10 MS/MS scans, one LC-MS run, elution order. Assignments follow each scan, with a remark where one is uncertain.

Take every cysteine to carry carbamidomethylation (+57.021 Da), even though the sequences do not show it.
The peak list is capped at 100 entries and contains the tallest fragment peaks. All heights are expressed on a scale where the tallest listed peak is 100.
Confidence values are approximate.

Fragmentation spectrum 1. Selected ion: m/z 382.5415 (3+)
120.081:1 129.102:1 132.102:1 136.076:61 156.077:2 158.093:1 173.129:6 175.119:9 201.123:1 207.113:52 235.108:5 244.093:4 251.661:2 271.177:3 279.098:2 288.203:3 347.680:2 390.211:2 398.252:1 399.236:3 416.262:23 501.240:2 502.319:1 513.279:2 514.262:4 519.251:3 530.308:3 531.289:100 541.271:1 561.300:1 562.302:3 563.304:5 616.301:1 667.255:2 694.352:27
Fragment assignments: 136.076 = immonium Y; 158.093 = y1-NH3; 175.119 = y1; 390.211 = y3; 501.240 = y4-H2O; 513.279 = b4-NH3; 519.251 = y4; 530.308 = b4; 616.301 = y5
Leading candidate: YRPLPETNR (prob. 0.80) or another sequence or form (prob. 0.20)

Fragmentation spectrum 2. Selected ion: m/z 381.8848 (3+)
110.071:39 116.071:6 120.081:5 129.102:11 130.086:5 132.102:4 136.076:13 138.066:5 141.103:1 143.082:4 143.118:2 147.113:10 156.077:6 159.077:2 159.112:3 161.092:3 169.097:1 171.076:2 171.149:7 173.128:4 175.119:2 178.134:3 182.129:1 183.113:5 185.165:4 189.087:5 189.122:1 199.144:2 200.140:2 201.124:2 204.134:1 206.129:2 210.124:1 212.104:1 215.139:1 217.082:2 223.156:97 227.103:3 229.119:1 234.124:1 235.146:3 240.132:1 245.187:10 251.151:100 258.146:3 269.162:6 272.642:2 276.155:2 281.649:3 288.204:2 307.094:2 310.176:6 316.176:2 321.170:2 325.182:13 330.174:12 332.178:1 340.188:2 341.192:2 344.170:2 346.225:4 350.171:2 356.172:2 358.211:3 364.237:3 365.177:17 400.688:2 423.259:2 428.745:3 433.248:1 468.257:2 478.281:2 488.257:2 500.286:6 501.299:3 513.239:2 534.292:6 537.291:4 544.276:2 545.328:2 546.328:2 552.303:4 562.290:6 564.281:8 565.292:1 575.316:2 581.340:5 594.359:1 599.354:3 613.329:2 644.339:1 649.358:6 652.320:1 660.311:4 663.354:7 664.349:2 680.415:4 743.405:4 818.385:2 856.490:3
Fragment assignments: 129.102 = y1-H2O; 130.086 = y1-NH3; 147.113 = y1; 161.092 = a2; 171.076 = b2-H2O; 189.087 = b2; 258.146 = y2-H2O; 276.155 = y2; 428.745 = y7++; 478.281 = y8++; 644.339 = y5; 743.405 = y6; 856.490 = y7
Leading candidate: STVIVRPDEK (prob. 0.90)
Modified residues: none
Protein: Amine oxidase (aoc1, A0JMP5)
Organism: Danio rerio

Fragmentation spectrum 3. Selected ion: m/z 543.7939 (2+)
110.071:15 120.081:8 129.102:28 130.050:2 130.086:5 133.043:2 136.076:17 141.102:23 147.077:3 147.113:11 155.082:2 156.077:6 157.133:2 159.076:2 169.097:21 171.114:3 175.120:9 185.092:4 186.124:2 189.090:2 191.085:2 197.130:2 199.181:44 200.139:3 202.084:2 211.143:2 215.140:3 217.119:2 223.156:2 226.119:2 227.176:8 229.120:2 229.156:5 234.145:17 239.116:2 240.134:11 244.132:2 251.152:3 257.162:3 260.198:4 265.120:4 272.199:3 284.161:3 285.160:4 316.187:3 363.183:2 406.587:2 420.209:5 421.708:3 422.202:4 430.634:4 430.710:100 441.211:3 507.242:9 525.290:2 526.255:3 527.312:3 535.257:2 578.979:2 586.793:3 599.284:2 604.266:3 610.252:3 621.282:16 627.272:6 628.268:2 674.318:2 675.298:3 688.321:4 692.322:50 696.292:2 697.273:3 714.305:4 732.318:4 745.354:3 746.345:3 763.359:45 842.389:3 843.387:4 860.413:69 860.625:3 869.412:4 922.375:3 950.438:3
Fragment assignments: 129.102 = y1-H2O; 130.086 = y1-NH3; 141.102 = internal-PA-CO; 147.113 = y1; 169.097 = internal-PA; 199.181 = a2; 202.084 = internal-NS; 211.143 = internal-IP; 217.119 = y2-NH3; 227.176 = b2; 234.145 = y2; 240.134 = internal-PAA; 420.209 = y4; 421.708 = y9-H2O++; 430.710 = y9++; 441.211 = internal-PAANS; 507.242 = y5; 621.282 = y6; 674.318 = y7-H2O; 675.298 = y7-NH3; 692.322 = y7; 745.354 = y8-H2O; 763.359 = y8; 843.387 = y9-NH3; 860.413 = y9
Leading candidate: LIPAANSGESK (prob. 0.99)
Modified residues: none
Protein: 14-3-3 protein epsilon (ywhae1, Q7ZW20)
Organism: Danio rerio

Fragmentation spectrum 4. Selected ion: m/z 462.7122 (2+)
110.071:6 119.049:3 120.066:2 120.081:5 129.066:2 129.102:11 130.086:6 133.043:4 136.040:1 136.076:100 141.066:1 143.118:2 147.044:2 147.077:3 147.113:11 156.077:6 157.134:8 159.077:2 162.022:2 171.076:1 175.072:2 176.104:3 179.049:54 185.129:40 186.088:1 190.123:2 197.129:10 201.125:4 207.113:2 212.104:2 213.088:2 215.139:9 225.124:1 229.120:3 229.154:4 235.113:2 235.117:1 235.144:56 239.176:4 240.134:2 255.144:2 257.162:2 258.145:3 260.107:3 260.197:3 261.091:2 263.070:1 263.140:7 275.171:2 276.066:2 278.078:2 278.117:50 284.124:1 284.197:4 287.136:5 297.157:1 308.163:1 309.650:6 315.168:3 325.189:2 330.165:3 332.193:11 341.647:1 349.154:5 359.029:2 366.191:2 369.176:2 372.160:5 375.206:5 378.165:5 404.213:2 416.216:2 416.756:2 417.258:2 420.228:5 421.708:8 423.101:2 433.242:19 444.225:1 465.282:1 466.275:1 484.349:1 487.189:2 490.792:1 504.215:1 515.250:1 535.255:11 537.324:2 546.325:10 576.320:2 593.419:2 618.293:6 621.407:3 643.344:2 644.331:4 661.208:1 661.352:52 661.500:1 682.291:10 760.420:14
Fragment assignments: 129.102 = y1-H2O; 130.086 = y1-NH3; 133.043 = immonium C(cam); 147.113 = y1; 215.139 = a2; 225.124 = b2-H2O; 260.197 = y2; 309.650 = y5-CH4SO++; 341.647 = y5++; 372.160 = b3-H2O; 420.228 = y3; 487.189 = b4-H2O; 535.255 = y4; 618.293 = y5-CH4SO; 682.291 = y5
Leading candidate: ELM(+15.99)DCLK (prob. 0.85) or another sequence or form (prob. 0.15)
Modified residues: oxidation on M3
Protein: Annexin A4 isoform X1 (anxa4, A0AC58GJ28)
Organism: Danio rerio

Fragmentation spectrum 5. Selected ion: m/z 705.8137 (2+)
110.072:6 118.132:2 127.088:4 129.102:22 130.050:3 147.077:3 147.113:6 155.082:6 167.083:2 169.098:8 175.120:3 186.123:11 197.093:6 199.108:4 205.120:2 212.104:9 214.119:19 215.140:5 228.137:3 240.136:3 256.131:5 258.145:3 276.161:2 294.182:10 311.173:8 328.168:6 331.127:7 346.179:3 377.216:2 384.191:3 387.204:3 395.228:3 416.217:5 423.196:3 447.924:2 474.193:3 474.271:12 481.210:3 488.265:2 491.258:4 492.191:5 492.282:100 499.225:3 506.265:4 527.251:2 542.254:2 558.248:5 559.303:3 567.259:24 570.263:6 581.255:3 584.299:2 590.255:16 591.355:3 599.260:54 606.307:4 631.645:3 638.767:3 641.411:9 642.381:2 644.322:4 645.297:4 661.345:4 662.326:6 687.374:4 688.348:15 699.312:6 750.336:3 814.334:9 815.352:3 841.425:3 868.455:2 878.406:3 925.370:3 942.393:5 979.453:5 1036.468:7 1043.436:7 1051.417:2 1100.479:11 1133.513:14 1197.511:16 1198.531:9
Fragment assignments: 129.102 = y1-H2O; 147.113 = y1; 186.123 = a2; 197.093 = b2-NH3; 214.119 = b2; 256.131 = internal-PGT; 258.145 = y2-H2O; 311.173 = b3; 384.191 = internal-PGTQ; 423.196 = y3; 506.265 = y4-CH4SO; 567.259 = y10-CH4SO++; 570.263 = y4; 590.255 = y10-H2O++; 599.260 = y10++; 699.312 = y5; 750.336 = y6-CH4SO; 814.334 = y6; 925.370 = y7-NH3; 942.393 = y7; 1036.468 = y9-CH4SO; 1043.436 = y8; 1133.513 = y10-CH4SO; 1197.511 = y10
Leading candidate: VNPGTQDEFM(+15.99)EK (prob. 0.99)
Modified residues: oxidation on M10
Protein: Sulfotransferase (sult2st2, A0EXC5)
Organism: Danio rerio

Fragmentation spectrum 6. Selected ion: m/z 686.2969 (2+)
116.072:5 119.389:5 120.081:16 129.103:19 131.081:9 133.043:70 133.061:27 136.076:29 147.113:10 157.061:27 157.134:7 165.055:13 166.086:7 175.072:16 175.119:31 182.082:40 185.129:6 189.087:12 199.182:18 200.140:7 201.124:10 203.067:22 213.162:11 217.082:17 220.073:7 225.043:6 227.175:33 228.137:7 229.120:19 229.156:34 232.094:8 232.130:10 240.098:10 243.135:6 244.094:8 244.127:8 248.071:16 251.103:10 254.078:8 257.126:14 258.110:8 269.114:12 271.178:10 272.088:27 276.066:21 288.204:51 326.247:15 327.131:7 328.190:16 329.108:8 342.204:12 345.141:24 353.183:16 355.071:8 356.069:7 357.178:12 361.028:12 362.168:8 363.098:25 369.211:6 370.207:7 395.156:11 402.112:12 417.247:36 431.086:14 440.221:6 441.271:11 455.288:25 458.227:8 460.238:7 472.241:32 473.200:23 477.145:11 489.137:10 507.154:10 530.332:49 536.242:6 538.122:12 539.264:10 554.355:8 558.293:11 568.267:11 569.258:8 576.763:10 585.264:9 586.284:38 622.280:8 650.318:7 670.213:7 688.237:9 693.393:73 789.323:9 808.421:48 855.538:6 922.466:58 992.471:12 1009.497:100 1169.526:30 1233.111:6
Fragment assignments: 133.043 = immonium C(cam); 136.076 = immonium Y; 175.072 = a2; 175.119 = y1; 203.067 = b2; 271.178 = y2-NH3; 288.204 = y2; 363.098 = b3; 417.247 = y3; 530.332 = y4; 585.264 = y9++; 693.393 = y5; 808.421 = y6; 922.466 = y7; 992.471 = y8-NH3; 1009.497 = y8; 1169.526 = y9
Leading candidate: SDCSNDYLEIR (prob. 0.99)
Modified residues: only the fixed ones
Protein: Cubilin (cubn, A0A8M9PME6)
Organism: Danio rerio

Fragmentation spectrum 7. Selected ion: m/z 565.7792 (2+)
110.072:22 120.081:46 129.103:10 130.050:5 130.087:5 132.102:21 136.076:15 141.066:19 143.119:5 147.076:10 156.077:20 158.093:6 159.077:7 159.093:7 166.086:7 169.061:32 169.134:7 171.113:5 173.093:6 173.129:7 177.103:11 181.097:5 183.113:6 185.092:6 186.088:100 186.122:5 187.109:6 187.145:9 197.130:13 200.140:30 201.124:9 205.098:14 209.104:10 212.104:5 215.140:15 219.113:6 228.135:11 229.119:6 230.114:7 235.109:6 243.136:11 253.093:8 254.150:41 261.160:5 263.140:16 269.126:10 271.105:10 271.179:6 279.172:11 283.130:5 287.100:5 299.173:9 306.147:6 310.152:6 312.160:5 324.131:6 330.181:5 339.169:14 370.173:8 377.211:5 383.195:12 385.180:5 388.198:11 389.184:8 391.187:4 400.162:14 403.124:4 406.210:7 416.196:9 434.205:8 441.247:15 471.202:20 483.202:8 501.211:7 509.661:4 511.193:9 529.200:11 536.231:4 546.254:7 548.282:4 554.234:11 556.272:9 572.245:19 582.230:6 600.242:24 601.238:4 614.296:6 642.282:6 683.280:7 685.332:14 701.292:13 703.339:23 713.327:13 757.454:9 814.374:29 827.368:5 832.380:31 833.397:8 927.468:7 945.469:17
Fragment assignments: 110.072 = immonium H; 120.081 = immonium F; 132.102 = y1; 158.093 = a2; 169.061 = b2-NH3; 186.088 = b2; 215.140 = y2-H2O; 271.179 = a3; 299.173 = b3; 310.152 = internal-HAT; 324.131 = internal-DHA; 400.162 = internal-FDH; 441.247 = y4; 529.200 = internal-EFDH; 556.272 = y5; 685.332 = y6-H2O; 703.339 = y6; 814.374 = y7-H2O; 827.368 = b7; 832.380 = y7; 927.468 = y8-H2O; 945.469 = y8
Leading candidate: ANIEFDHATL (prob. 0.99)
Modified residues: none
Protein: Transducin beta-like protein 2 isoform X1 (tbl2, A0AC58GIX7)
Organism: Danio rerio

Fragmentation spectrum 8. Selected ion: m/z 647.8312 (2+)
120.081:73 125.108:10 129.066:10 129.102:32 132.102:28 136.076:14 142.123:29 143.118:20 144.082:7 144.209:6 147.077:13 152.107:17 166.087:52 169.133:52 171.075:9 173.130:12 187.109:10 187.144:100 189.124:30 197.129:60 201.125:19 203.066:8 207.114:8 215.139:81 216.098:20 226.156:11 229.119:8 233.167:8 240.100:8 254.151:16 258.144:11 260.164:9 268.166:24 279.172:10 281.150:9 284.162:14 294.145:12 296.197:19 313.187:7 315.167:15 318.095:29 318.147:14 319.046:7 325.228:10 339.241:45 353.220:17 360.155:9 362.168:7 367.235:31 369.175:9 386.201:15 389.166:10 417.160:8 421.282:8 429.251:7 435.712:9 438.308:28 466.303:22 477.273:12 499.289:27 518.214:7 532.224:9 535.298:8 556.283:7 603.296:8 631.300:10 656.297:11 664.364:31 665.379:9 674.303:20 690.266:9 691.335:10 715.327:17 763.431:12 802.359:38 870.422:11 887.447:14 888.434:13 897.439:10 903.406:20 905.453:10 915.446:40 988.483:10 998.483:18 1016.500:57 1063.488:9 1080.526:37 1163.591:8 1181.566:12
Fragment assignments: 120.081 = immonium F; 166.087 = y1; 187.144 = a2; 197.129 = b2-H2O; 215.139 = b2; 279.172 = y2; 284.162 = b3-H2O; 318.095 = internal-SDD; 386.201 = internal-KEQ; 417.160 = internal-SDDV; 435.712 = b8-H2O++; 499.289 = internal-KEQI; 532.224 = b5; 556.283 = b10-H2O++; 603.296 = a6; 631.300 = b6; 664.364 = y5; 763.431 = y6; 870.422 = b8-H2O; 888.434 = b8; 998.483 = b9-H2O; 1016.500 = b9; 1063.488 = y9-NH3; 1080.526 = y9; 1181.566 = y10
Leading candidate: LTSDDVKEQIF (prob. 0.99)
Modified residues: none
Protein: Small ribosomal subunit protein uS15 (rps13, Q6IMW6)
Organism: Danio rerio

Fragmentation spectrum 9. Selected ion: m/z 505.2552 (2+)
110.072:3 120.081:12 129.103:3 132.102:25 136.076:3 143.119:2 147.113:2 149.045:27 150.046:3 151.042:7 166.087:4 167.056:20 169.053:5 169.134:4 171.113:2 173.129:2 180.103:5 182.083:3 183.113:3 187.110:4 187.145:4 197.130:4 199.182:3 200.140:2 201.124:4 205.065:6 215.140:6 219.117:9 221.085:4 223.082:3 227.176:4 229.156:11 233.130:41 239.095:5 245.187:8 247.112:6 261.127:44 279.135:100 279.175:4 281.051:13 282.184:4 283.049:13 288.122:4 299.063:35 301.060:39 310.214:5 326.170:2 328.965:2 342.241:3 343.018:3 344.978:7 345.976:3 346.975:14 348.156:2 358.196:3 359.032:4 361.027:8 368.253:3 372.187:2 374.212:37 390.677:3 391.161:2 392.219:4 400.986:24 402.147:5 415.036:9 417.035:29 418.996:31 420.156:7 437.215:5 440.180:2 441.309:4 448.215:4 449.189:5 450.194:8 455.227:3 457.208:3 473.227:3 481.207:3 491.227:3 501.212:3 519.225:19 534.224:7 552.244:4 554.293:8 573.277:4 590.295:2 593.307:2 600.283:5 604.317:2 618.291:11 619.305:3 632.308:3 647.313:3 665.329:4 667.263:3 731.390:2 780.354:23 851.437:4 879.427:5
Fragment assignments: 136.076 = immonium Y; 182.083 = y1; 205.065 = b2; 279.135 = y2; 374.212 = y3-H2O; 392.219 = y3; 402.147 = b4-H2O; 420.156 = b4; 455.227 = b5-CH4SO; 491.227 = a5; 501.212 = b5-H2O; 519.225 = b5; 554.293 = b6-CH4SO; 590.295 = a6; 600.283 = b6-H2O; 618.291 = b6
Leading candidate: M(+15.99)GSQVVIPY (prob. 0.99)
Modified residues: oxidation on M1
Protein: NADH dehydrogenase [ubiquinone] 1 alpha subcomplex subunit 9, mitochondrial (ndufa9a, A8E515)
Organism: Danio rerio

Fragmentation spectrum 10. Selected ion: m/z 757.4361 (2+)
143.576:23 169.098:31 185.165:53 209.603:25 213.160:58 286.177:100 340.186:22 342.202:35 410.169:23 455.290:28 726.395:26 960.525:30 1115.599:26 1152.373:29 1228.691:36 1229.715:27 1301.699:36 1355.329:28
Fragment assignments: 169.098 = internal-PA; 185.165 = a2; 213.160 = b2; 286.177 = y3; 342.202 = b3; 455.290 = b4; 726.395 = y7; 960.525 = y9; 1115.599 = b10; 1228.691 = b11; 1301.699 = y12
Leading candidate: LVELVPHPETLPAV (prob. 0.99)
Modified residues: none
Protein: L-gulonate 3-dehydrogenase (cryl1, Q0V973)
Organism: Danio rerio

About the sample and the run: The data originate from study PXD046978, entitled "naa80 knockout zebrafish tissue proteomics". Material from Danio rerio was analysed. Experimental condition: material: gut; genotype: wild type. The digesting enzyme was trypsin. Fragmentation was carried out by HCD, with Orbitrap Exploris 480 as the instrument.